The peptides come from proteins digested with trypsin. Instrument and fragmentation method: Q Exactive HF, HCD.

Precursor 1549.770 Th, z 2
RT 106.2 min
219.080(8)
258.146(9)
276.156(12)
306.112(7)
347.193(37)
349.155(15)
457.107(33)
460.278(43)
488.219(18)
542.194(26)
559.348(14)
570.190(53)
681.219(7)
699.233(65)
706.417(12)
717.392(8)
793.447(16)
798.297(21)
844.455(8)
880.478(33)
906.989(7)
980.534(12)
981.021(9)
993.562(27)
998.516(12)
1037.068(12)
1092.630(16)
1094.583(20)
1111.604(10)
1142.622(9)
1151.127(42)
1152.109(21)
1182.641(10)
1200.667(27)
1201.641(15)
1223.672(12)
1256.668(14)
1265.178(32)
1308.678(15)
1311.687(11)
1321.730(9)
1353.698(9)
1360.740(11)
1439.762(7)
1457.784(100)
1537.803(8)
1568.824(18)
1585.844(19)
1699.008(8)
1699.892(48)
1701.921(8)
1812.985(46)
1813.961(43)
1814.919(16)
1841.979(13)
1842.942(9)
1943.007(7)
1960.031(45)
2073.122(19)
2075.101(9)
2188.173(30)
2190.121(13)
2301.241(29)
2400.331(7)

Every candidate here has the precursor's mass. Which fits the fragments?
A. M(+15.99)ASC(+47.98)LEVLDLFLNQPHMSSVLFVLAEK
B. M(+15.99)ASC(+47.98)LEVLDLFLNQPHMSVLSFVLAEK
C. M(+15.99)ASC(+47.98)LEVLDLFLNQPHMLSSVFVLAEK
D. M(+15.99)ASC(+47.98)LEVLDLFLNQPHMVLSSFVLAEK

D. The b and y ion matches total 31 for A, 32 for B, 31 for C and 34 for D.

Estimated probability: 90%
Ion assignments: y2 = 276.16, y3 = 347.19, y4 = 460.28, y5 = 559.35, y6 = 706.42, y7 = 793.45, y8 = 880.48, y9 = 993.56, y10 = 1092.63, y11 = 1223.67, y12 = 1360.74, y13 = 1457.78, y14 = 1585.84, y15 = 1699.89, y16 = 1812.99, y16++ = 906.99, y17 = 1960.03, y17++ = 980.53, y18 = 2073.12, y18++ = 1037.07, y19 = 2188.17, y19++ = 1094.58, y20 = 2301.24, y20++ = 1151.13, y21 = 2400.33, y21++ = 1200.67, y22++ = 1265.18, y23++ = 1321.73, b2 = 219.08, b3 = 306.11, b4 = 457.11, b5 = 570.19, b6 = 699.23, b7 = 798.30, y2-H2O = 258.15, y13-H2O = 1439.76, y14-NH3 = 1568.82, y17-NH3 = 1943.01, y20-NH3++ = 1142.62, y22-NH3++ = 1256.67, b6-H2O = 681.22, a5 = 542.19